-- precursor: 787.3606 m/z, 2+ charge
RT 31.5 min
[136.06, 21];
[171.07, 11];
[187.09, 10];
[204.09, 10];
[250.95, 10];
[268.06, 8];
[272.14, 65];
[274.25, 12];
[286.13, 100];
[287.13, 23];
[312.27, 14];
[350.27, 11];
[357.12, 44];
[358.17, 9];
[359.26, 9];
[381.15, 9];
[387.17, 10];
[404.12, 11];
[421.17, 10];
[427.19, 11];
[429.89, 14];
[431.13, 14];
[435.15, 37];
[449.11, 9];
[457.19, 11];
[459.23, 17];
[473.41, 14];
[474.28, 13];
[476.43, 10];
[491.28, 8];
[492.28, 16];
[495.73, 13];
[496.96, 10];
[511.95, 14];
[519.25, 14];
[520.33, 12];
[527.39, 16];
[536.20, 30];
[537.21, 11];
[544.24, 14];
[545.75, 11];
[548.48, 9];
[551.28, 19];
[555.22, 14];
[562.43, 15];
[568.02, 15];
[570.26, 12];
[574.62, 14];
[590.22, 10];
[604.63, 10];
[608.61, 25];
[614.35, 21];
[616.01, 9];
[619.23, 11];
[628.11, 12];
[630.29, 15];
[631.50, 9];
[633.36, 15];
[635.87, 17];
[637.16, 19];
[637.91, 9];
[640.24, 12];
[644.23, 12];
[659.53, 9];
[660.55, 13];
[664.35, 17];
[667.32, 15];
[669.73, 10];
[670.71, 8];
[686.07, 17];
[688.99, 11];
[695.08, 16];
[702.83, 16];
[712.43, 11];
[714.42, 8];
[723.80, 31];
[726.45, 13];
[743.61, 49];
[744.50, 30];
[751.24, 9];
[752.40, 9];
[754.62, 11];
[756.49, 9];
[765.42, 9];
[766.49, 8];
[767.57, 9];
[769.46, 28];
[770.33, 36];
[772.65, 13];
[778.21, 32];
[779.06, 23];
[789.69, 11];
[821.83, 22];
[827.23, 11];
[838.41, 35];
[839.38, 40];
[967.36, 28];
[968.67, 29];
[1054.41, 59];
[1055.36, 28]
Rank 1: ADVAYSESSQTYPR (firm, 99%)
Modified residues: none
Molecular formula: C67H100N18O26
Calculated mass: 1572.7056 Da
Precursor error: +0.7 ppm
Explained intensity: 31%
Backbone bonds with an ion: 11 of 13
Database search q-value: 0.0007
Order taken from the database: A1-D2, P13-R14
Identified fragments: b3 = 286.13, y2 = 272.14, y9 = 1054.41, b4 = 357.12, y3 = 435.15, y7 = 838.41, prec-H2O^2 = 778.21, y4 = 536.20, y9 13C = 1055.36, y8 = 967.36, imm. Y = 136.06, y5 = 664.35, y4 13C = 537.21, b2 = 187.09, b4 13C = 358.17, y6 = 751.24, b3-H2O = 268.06

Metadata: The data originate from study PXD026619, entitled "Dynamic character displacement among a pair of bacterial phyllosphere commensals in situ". Species in the dataset: Rhizobium sp. Leaf68 and Sphingomonas sp. Leaf257. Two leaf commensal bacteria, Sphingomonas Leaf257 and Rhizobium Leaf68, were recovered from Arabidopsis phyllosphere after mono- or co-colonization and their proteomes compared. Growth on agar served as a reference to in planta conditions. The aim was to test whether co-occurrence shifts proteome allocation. Proteins were proteolysed with trypsin. Acquired on Orbitrap Fusion with HCD. Low-resolution MS/MS; allow 0.5 m/z on fragment masses.